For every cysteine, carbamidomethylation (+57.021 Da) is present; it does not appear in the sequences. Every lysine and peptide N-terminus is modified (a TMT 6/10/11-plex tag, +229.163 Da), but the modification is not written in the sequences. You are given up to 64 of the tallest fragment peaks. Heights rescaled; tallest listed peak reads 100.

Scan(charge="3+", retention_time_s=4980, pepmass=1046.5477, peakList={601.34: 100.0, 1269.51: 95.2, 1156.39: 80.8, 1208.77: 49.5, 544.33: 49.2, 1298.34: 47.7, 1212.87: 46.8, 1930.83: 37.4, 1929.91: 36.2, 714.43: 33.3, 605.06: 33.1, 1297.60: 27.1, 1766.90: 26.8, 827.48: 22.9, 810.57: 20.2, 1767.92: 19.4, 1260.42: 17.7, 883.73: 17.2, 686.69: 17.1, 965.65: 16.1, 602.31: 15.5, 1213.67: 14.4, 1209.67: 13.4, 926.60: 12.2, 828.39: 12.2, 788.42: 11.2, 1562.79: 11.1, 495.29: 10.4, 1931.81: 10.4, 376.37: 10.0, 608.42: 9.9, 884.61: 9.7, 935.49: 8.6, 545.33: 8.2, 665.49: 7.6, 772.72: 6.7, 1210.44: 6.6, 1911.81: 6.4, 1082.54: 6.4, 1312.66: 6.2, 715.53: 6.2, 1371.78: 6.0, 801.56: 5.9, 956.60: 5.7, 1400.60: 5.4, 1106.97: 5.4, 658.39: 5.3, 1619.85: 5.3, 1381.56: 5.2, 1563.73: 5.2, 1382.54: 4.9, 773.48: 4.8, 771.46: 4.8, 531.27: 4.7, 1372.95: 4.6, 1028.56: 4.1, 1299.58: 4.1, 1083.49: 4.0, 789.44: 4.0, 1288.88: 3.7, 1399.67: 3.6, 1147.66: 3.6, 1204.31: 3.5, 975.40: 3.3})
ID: VSDSGLFFDDSYGFYPGQVLIGPAK
How sure: very strong
Elemental formula: C142[13C]8H219N29[15N]2O42
Theoretical neutral mass: 3136.6163 Da
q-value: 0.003
Specificity: one end was not made by the enzyme
Residues whose order the peaks leave open: V1-D3, S4-F7, P16-Q18, P23-A24
Assignments: 376.37 is y1+, 531.27 is b3+, 544.33 is y3+, 545.33 is y3+ isotope, 601.34 is y4+, 602.31 is y4+ isotope, 605.06 is y10++, 686.69 is y11++, 714.43 is y5+, 715.53 is y5+ isotope, 788.42 is b6+ or y13++, 801.56 is b13-H2O++, 810.57 is b13++ or y6-NH3+, 827.48 is y6+, 828.39 is y6+ isotope, 883.73 is b14++, 926.60 is y7+, 935.49 is b7+, 956.60 is b15-H2O++, 965.65 is b15++, 1028.56 is y17++, 1082.54 is b8+, 1083.49 is b8+ isotope, 1106.97 is b18++, 1156.39 is b19++, 1208.77 is y10+, 1209.67 is y10+ isotope, 1212.87 is b20++, 1260.42 is y21++ or b21-H2O++, 1269.51 is b21++, 1297.60 is b22++, 1312.66 is b10+, 1371.78 is y11+, 1372.95 is y11+ isotope, 1399.67 is b11+, 1562.79 is b12+, 1563.73 is b12+ isotope, 1619.85 is b13+, 1766.90 is b14+, 1767.92 is b14+ isotope, 1911.81 is b15-H2O+, 1929.91 is b15+, 1930.83 is b15+ isotope

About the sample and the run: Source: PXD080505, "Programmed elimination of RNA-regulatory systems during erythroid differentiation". The study covers Homo sapiens and Mus musculus. Recorded for this sample: material: sorted blood reticulocytes; method: TMT multiplexed, SPS-MS3 with FAIMS; fraction: BPRP fraction 12. Digestion was done with trypsin. Precursor fragmentation: CID. Fragment m/z values are accurate only to about 0.5.